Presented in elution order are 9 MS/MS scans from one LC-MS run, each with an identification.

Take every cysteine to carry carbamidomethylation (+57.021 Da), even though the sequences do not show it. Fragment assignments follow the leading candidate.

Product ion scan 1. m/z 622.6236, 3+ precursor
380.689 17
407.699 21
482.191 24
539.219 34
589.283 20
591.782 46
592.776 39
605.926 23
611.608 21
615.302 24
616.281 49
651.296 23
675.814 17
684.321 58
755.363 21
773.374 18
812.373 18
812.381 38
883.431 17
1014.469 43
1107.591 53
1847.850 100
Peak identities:
m/z 684.321: y13 2+
m/z 591.782: y11 2+
m/z 1014.469: y9
m/z 812.381: y7
m/z 539.219: b5-NH3
m/z 482.191: b4-NH3
m/z 651.296: b13-H2O 2+
m/z 755.363: y6
m/z 675.814: y13-NH3 2+
m/z 883.431: y8
Peptide: QQNQGQPAMAGHAPM(+15.99)QR (prob. 90%)
Modifications: oxidation on M15 | Calculated monoisotopic mass: 1864.8421 Da | Precursor mass error: +3.7 ppm

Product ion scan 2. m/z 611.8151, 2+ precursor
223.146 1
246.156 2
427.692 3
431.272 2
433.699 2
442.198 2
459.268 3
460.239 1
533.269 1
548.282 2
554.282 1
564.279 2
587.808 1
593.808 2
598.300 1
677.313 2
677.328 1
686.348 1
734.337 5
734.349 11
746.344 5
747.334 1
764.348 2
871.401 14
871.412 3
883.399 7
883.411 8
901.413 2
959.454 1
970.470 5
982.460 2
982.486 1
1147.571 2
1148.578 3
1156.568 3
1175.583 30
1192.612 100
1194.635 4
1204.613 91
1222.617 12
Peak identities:
m/z 871.401: y8
m/z 1222.617: precursor
m/z 970.470: y9
m/z 734.337: y7
m/z 427.692: y8-NH3 2+
m/z 246.156: y2
m/z 959.454: b9-H2O
Peptide: (+42.01)-PLVHGTSNEAR (prob. 90%)
Modifications: acetylation on the N-terminus | Calculated monoisotopic mass: 1221.6102 Da | Precursor mass error: +4.5 ppm | Source protein: Virion protein (A0A6M4B7U4)

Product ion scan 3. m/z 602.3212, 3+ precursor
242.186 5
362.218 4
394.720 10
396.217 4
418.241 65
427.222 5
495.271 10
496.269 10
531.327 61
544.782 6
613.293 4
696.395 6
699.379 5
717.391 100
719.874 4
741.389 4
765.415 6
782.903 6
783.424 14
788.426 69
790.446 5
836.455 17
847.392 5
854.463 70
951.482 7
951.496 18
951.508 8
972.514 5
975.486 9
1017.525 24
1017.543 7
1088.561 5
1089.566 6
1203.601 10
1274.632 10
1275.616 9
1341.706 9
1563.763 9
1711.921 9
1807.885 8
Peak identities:
m/z 717.391: y7
m/z 854.463: b8
m/z 788.426: y8
m/z 418.241: y4
m/z 531.327: y5
m/z 1017.525: b9
m/z 951.496: y9
m/z 836.455: b8-H2O
m/z 783.424: b7
m/z 1274.632: b12
m/z 394.720: y8 2+
m/z 1203.601: b11
m/z 1563.763: y15
m/z 696.395: b6
m/z 765.415: b7-H2O
m/z 1089.566: b10 iso1
m/z 544.782: b10 2+
m/z 242.186: b2
m/z 699.379: y7-H2O
m/z 1088.561: b10
Peptide: LKPDEISAYADALGVSR (prob. 99%)
Modifications: none | Calculated monoisotopic mass: 1803.9367 Da | Precursor mass error: +2.8 ppm | Source protein: Internal (Core) protein (A0A6M4B765)

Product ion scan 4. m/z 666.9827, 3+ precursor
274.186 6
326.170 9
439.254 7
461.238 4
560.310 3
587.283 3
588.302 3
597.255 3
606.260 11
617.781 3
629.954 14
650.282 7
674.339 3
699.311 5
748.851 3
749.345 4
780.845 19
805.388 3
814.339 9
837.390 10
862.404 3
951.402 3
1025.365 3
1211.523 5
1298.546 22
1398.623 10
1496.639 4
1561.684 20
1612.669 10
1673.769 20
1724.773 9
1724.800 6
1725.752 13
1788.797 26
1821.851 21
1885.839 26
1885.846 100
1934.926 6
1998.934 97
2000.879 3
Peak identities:
m/z 1885.846: y15
m/z 1998.934: precursor
m/z 1788.797: y14
m/z 1298.546: y10
m/z 1821.851: y15-CH4SO
m/z 1673.769: y13
m/z 780.845: y12 2+
m/z 1725.752: b14
m/z 606.260: y9 2+
m/z 837.390: y13 2+
m/z 814.339: y6
m/z 326.170: b3
m/z 439.254: b4
m/z 274.186: y2
m/z 1724.800: y14-CH4SO
m/z 1211.523: y9
m/z 699.311: y11 2+
m/z 748.851: y12-CH4SO 2+
m/z 587.283: y5-CH4SO
m/z 597.255: y9-H2O 2+
m/z 588.302: internal PDIYV
m/z 951.402: y7
m/z 805.388: y13-CH4SO 2+
Peptide: IPDIYVSPYHYM(+15.99)DDVR (prob. 99%)
Modifications: oxidation on M12 | Calculated monoisotopic mass: 1997.9193 Da | Precursor mass error: +3.5 ppm

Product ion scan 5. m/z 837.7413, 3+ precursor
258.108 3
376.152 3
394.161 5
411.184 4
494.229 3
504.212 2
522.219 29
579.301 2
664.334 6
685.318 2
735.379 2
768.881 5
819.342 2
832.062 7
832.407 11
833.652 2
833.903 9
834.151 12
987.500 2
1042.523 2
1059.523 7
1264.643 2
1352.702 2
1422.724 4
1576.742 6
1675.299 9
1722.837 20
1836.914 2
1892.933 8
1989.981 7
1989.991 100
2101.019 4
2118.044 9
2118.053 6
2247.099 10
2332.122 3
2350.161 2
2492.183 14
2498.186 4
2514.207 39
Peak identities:
m/z 522.219: b4
m/z 1722.837: y14
m/z 2247.099: y19
m/z 2118.044: y18
m/z 1892.933: y16
m/z 832.062: precursor-NH3 3+
m/z 1989.981: y17
m/z 1059.523: y18 2+
m/z 394.161: b3
m/z 768.881: y13 2+
m/z 2101.019: y18-NH3
m/z 1422.724: y12
m/z 494.229: a4
m/z 376.152: b3-H2O
m/z 504.212: b4-H2O
m/z 1264.643: y10
m/z 987.500: y8-NH3
Peptide: YTEQPGIWNGTPYEVVQDKMR (prob. 90%)
Modifications: none | Calculated monoisotopic mass: 2510.1900 Da | Precursor mass error: +4.8 ppm | Source protein: Virion protein (A0A6M4B745)

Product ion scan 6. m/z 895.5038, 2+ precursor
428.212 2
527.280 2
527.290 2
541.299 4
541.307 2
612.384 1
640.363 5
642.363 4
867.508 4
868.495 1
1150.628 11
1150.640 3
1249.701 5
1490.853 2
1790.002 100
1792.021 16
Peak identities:
m/z 1790.002: precursor
m/z 640.363: b7
m/z 1249.701: y11
m/z 867.508: y8
m/z 541.299: b6
m/z 642.363: y6
m/z 1150.640: y10
m/z 428.212: b5
m/z 1490.853: y14
m/z 527.290: y9 2+
Peptide: LADAGLVPWPKPGELAR (prob. 90%)
Modifications: none | Calculated monoisotopic mass: 1788.9887 Da | Precursor mass error: +2.5 ppm

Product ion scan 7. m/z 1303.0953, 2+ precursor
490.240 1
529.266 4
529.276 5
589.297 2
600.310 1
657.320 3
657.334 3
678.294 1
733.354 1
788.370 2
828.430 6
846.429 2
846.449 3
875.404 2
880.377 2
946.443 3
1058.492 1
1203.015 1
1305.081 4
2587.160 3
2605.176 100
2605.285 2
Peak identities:
m/z 2605.176: precursor
m/z 828.430: b9-H2O
m/z 529.276: y5
m/z 846.449: b9
m/z 657.334: y7
m/z 946.443: y10
m/z 589.297: b6
m/z 880.377: y17 2+
m/z 788.370: y8
m/z 875.404: y9
m/z 490.240: b5
m/z 600.310: y6
m/z 733.354: b8
m/z 1203.015: y24 2+
m/z 1058.492: y21 2+
Peptide: SLSMAVGSLPDDDEEIASMGAPGAER (prob. 90%)
Modifications: none | Calculated monoisotopic mass: 2604.1683 Da | Precursor mass error: +3.0 ppm

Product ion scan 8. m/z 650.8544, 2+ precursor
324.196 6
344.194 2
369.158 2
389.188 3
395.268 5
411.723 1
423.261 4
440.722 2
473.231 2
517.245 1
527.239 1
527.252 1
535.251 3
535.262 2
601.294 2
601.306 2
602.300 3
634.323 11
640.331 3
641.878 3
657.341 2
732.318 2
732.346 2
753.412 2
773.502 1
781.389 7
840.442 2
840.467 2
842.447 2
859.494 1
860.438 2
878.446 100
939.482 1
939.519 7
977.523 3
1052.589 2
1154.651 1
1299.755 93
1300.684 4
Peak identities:
m/z 878.446: y7
m/z 634.323: y5
m/z 781.389: y6
m/z 324.196: b3
m/z 395.268: a4
m/z 423.261: b4
m/z 535.251: y4
m/z 977.523: y8
m/z 389.188: y3-NH3
m/z 860.438: y7-H2O
m/z 344.194: internal VPF
m/z 517.245: y4-H2O
Peptide: (-17.03)-QVLVPFVEQMK (prob. 99%)
Modifications: cyclisation to pyroglutamate on the N-terminus | Calculated monoisotopic mass: 1299.6897 Da | Precursor mass error: +3.5 ppm

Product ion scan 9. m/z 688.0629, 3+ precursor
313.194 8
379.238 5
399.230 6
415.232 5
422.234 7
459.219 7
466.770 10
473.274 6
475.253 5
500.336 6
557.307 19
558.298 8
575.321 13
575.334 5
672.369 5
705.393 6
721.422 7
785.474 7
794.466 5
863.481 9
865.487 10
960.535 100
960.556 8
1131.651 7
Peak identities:
m/z 960.535: y10
m/z 557.307: b5-H2O
m/z 575.321: b5
m/z 863.481: y9
m/z 558.298: b5-NH3
m/z 459.219: b4-NH3
m/z 415.232: internal PLFG
m/z 672.369: b6
Peptide: QSLFVPLFGIPAATVTATTK (prob. 90%)
Modifications: none | Calculated monoisotopic mass: 2061.1510 Da | Precursor mass error: +7.7 ppm

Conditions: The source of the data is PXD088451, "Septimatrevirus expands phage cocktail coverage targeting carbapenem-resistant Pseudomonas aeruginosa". Digestion: trypsin. Mass spectrometer: timsTOF HT.